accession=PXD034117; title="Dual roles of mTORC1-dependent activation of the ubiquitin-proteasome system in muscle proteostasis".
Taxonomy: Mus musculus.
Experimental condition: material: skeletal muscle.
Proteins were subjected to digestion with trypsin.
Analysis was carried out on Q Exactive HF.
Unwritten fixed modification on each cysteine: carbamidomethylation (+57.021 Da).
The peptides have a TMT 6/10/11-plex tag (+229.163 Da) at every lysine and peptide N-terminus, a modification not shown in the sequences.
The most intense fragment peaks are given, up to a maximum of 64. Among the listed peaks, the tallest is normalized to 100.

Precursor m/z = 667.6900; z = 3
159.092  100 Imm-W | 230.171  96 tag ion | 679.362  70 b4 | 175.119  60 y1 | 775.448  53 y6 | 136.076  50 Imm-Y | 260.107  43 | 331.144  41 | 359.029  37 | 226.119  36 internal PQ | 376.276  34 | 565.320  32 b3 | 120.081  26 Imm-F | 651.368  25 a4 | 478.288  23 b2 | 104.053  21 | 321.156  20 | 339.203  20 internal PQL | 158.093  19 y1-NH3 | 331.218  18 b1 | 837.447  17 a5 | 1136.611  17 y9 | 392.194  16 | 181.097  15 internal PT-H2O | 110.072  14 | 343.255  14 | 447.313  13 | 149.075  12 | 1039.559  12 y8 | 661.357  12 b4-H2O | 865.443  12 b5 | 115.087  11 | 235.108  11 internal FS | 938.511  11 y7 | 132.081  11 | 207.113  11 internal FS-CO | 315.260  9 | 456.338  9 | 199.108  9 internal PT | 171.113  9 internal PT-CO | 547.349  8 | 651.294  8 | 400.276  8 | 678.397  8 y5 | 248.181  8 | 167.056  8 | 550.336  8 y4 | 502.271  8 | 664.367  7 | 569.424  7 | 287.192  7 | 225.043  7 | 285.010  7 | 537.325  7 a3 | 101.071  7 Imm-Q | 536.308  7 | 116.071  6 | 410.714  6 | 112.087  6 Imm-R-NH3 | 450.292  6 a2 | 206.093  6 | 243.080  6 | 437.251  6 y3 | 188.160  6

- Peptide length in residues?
  14 residues long.

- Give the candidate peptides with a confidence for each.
  TFSNWPTYPQLYVR, 0.99

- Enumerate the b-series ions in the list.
  b1, b2, b3, b4 and b5.

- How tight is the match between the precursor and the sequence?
  With a calculated m/z of 667.6859, the error comes to +6.1 ppm.

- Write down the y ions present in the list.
  y1, y3, y4, y5, y6, y7, y8 and y9.

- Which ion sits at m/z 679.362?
  The m/z 679.362 peak is b4, meaning the first 4 residues (TFSN), charge 1+.